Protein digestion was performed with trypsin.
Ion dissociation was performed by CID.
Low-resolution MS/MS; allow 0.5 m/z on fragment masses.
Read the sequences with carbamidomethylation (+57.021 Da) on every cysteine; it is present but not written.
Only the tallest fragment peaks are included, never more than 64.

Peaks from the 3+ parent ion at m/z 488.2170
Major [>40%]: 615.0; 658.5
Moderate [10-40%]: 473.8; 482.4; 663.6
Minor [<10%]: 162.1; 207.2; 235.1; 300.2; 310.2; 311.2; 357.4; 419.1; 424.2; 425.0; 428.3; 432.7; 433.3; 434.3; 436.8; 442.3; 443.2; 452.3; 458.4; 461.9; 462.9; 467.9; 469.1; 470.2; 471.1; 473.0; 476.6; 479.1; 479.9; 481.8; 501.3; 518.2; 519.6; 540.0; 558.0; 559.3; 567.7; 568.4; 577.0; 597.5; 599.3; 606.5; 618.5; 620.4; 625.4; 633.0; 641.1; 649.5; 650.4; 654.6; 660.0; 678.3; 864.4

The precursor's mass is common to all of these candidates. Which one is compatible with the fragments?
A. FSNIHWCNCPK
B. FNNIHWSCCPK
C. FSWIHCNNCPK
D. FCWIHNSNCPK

Best fit: A

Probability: 99%
Peak annotations: 658.5 is y_10^2; 615.0 is y_9^2; 482.4 is p-H2O^3; 501.3 is y_7^2 or y_4-NH3; 649.5 is y_10-H2O^2; 558.0 is y_8^2; 207.2 is a_2; 235.1 is b_2; 432.7 is y_6^2; 864.4 is y_6; 599.3 is b_5; 678.3 is y_5